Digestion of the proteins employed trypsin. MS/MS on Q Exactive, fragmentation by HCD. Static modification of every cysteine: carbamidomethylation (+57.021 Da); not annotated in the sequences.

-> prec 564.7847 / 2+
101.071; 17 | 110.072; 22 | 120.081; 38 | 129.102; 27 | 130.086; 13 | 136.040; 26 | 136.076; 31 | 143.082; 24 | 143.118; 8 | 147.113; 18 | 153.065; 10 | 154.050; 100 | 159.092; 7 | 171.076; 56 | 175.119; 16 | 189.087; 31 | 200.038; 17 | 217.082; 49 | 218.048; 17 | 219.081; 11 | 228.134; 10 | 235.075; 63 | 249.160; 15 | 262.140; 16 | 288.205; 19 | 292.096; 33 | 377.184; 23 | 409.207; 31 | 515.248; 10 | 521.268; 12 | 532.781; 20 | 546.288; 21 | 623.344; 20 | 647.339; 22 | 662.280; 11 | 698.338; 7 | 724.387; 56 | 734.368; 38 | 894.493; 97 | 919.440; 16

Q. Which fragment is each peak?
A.
147.11 → y1 +K
262.14 → y2 +D
409.21 → y3 +F
623.34 → y5 +TL
724.39 → y6 +T
894.49 → y8 +GI
521.27 → y9++ +M[Oxidation]
235.08 → b2 +SM[Oxidation]
292.10 → b3 +G
129.10 → y1-H2O
130.09 → y1-NH3
171.08 → b2-CH4SO
532.78 → precursor-CH4SO++
120.08 → F immonium

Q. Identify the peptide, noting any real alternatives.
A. SM[Oxidation]GITTLFDK
Est. probability: 0.99
Runners-up: none
Looks chimeric with: SEVQAM[Oxidation]LGQSTEELR, 3+, precursor 565.27. Ions: y1 175.12, b2 217.08, y2 288.21, b5 515.25, y4 546.29, y5 647.34, b6 662.28, y6 734.37